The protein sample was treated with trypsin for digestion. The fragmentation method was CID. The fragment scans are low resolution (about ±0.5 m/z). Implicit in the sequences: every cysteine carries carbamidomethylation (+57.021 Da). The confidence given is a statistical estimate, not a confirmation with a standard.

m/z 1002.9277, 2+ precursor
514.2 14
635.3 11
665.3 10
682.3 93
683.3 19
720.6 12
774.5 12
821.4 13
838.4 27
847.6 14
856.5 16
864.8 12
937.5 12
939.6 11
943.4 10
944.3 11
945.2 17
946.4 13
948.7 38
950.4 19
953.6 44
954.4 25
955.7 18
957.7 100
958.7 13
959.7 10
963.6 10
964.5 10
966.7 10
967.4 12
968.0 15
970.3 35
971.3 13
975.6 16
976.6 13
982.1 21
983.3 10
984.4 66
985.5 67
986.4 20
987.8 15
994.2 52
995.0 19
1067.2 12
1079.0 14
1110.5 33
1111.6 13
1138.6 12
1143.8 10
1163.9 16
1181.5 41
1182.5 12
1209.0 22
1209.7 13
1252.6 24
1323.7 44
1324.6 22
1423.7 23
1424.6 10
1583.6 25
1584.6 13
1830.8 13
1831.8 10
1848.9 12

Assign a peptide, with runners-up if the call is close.
#1 IYQCGNAACERPSCYR: firm

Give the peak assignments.
682.3: y5
994.2: precursor-H2O++
1323.7: b11
1181.5: y9-NH3
1110.5: y8-NH3
838.4: y6
1583.6: y13-NH3
1252.6: y10-NH3
1423.7: y12-NH3
1324.6: b11 isotope
683.3: y5 isotope
950.4: y7-NH3
1830.8: b15
1111.6: y8-NH3 isotope
1584.6: y13-NH3 isotope
821.4: y6-NH3
864.8: y14++
1182.5: y9-NH3 isotope
967.4: y7
635.3: y10++
665.3: y5-NH3
1831.8: b15 isotope
1424.6: y12-NH3 isotope

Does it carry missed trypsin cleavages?
Count: 0.